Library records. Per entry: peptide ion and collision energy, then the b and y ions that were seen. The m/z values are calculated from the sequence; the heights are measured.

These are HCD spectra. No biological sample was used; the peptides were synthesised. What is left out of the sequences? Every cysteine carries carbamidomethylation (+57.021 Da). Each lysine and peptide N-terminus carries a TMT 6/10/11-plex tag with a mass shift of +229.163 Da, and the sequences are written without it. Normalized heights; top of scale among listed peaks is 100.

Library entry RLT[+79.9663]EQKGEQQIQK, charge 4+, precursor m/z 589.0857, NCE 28
#1 [252.671, 6] = y2^2+
#2 [309.213, 7] = y3^2+
#3 [340.688, 13] = b3^2+
#4 [376.276, 35] = y1
#5 [405.210, 6] = b4^2+
#6 [432.248, 26] = b6^3+
#7 [469.239, 13] = b5^2+
#8 [494.269, 37] = b8^3+
#9 [504.334, 73] = y2
#10 [536.955, 29] = b9^3+
#11 [579.641, 100] = b10^3+
#12 [617.336, 84] = b11^3+
#13 [617.418, 22] = y3
#14 [660.022, 20] = b12^3+
#15 [708.932, 17] = y8^2+
#16 [740.900, 10] = b8^2+
#17 [745.477, 10] = y4
#18 [772.962, 10] = y9^2+
#19 [804.929, 17] = b9^2+
#20 [837.483, 19] = y10^2+
#21 [868.958, 8] = b10^2+
#22 [873.536, 7] = y5
#23 [1059.600, 5] = y7

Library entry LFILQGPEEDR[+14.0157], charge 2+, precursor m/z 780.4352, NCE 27
#1 [189.135, 100] = y1
#2 [304.162, 43] = y2
#3 [343.254, 70] = b1
#4 [433.204, 23] = y3
#5 [490.323, 53] = b2
#6 [603.407, 74] = b3
#7 [659.299, 21] = y5
#8 [716.321, 73] = y6
#9 [716.491, 72] = b4
#10 [844.380, 38] = y7
#11 [844.549, 68] = b5
#12 [901.571, 20] = b6
#13 [957.464, 50] = y8
#14 [1070.548, 37] = y9
#15 [1127.666, 12] = b8
#16 [1217.616, 74] = y10
#17 [1256.709, 23] = b9
#18 [1371.736, 69] = b10

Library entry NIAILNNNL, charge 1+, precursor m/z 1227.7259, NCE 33
#1 [344.213, 27] = b1
#2 [457.297, 35] = b2
#3 [528.334, 100] = b3
#4 [641.418, 81] = b4
#5 [754.502, 38] = b5
#6 [868.545, 18] = b6
#7 [982.588, 9] = b7
#8 [1096.631, 6] = b8

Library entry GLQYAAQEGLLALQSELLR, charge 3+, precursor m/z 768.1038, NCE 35
#1 [175.119, 33] = y1
#2 [288.203, 14] = y2
#3 [400.276, 9] = b2
#4 [401.287, 13] = y3
#5 [528.334, 37] = b3
#6 [530.330, 17] = y4
#7 [617.362, 36] = y5
#8 [691.398, 60] = b4
#9 [745.420, 53] = y6
#10 [833.472, 76] = b6
#11 [858.504, 77] = y7
#12 [929.541, 100] = y8
#13 [961.530, 30] = b7
#14 [1042.625, 61] = y9
#15 [1090.573, 12] = b8
#16 [1147.594, 65] = b9
#17 [1155.710, 12] = y10
#18 [1212.731, 33] = y11
#19 [1260.679, 25] = b10
#20 [1341.774, 16] = y12

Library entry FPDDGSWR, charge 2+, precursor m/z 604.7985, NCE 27
#1 [175.119, 22] = y1
#2 [361.198, 4] = y2
#3 [377.239, 59] = b1
#4 [416.683, 1] = y7^2+
#5 [505.252, 100] = y4
#6 [589.318, 69] = b3
#7 [620.279, 70] = y5
#8 [704.345, 65] = b4
#9 [761.367, 3] = b5
#10 [832.358, 38] = y7
#11 [848.399, 12] = b6
#12 [1034.478, 7] = b7

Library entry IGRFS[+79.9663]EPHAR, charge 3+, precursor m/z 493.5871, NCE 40
#1 [175.119, 86] = y1
#2 [192.111, 3] = y3^2+
#3 [240.638, 15] = y4^2+
#4 [246.156, 14] = y2
#5 [278.692, 50] = b3^2+
#6 [343.254, 14] = b1
#7 [352.226, 6] = b4^2+
#8 [383.215, 16] = y3
#9 [400.276, 19] = b2
#10 [480.268, 100] = y4
#11 [609.310, 8] = y5

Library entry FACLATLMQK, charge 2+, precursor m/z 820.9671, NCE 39
#1 [376.276, 99] = y1
#2 [377.239, 100] = b1
#3 [448.276, 68] = b2
#4 [504.334, 58] = y2
#5 [608.306, 92] = b3
#6 [635.375, 63] = y3
#7 [721.390, 59] = b4
#8 [748.459, 33] = y4
#9 [792.428, 66] = b5
#10 [849.507, 47] = y5
#11 [893.475, 60] = b6
#12 [920.544, 41] = y6
#13 [1006.559, 34] = b7
#14 [1033.628, 14] = y7
#15 [1137.600, 15] = b8
#16 [1193.658, 17] = y8
#17 [1264.695, 18] = y9